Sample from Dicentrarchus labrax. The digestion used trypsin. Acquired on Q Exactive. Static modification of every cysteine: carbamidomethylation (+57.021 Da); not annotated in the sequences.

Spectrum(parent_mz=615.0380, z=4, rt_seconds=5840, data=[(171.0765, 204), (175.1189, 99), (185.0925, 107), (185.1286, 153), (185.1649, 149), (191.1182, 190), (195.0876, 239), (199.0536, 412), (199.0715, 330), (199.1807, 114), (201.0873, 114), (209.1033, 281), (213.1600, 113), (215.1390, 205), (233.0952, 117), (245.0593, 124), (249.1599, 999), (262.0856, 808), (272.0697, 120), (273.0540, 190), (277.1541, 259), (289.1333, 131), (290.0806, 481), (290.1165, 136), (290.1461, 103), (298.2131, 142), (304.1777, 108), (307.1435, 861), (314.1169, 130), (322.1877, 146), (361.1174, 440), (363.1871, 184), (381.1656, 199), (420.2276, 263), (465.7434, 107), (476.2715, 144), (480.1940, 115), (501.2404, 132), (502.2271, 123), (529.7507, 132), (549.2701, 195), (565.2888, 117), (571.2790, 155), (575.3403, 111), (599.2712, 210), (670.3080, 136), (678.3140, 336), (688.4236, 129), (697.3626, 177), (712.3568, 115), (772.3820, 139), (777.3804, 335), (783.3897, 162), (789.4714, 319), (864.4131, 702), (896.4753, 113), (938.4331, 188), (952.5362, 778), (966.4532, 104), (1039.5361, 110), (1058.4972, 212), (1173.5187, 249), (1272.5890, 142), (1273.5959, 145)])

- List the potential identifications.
  CEAFGWHAIIVDGHSVEELCK (confident, 99%)

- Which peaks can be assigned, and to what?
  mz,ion
307.1435,y2
420.2276,y3
549.2701,y4
678.3140,y5
777.3804,y6
864.4131,y7
501.2404,y8(2+)
1058.4972,y9
529.7507,y9(2+)
1173.5187,y10
1272.5890,y11
290.0806,b2
361.1174,b3
480.1940,b8(2+)
289.1333,y2-18
290.1165,y2-17
272.0697,b2-18
262.0856,a2
298.2131,AII internal
322.1877,HAI internal
381.1656,GWH internal
1273.5959,y11 iso1

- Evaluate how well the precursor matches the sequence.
  -1.0 ppm, based on a calculated m/z of 615.0386.

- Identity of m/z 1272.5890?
  That's y11 at m/z 1272.5890, in other words the last 11 residues (VDGHSVEELCK), charge 1+.

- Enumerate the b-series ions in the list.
  b2, b3 and b8.

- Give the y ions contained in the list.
  y2, y3, y4, y5, y6, y7, y8, y9, y10 and y11.